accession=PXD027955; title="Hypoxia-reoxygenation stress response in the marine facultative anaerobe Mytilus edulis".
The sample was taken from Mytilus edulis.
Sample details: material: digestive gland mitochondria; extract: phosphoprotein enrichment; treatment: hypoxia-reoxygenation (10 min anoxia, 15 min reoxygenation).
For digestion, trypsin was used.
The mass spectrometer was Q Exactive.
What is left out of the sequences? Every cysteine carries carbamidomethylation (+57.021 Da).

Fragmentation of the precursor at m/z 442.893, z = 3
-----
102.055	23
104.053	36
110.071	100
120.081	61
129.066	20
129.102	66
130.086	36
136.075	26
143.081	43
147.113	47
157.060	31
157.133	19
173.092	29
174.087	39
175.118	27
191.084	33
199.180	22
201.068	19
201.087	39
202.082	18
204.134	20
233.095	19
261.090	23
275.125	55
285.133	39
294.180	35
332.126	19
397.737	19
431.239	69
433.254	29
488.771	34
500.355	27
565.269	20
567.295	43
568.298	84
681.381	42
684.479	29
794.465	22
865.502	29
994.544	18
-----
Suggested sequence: NSMEALIHHFK
Confidence in the match: very high
Alternative assignments: none
PTMs: none | Cleavages seen: 9 of 10 | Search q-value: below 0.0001 | Measured neutral mass: 1325.657 Da | Order not shown by the fragments: N1-S2
Marked peaks:
imm. E	102.06
imm. M	104.05
imm. H	110.07
imm. F	120.08
y1-H2O+	129.10
y1-NH3+	130.09
y1+	147.11
EA-CO internal	173.09
a2+	174.09
EA internal	201.09
b2+	202.08
ME-CO internal	233.10
ME internal	261.09
HH internal	275.13
HF internal	285.13
y2+	294.18
MEA internal	332.13
y6++	397.74
y3+	431.24
y7++	433.25
y8-H2O++	488.77
y4+	568.30
y5+	681.38
y6+	794.47
y7+	865.50
y8+	994.54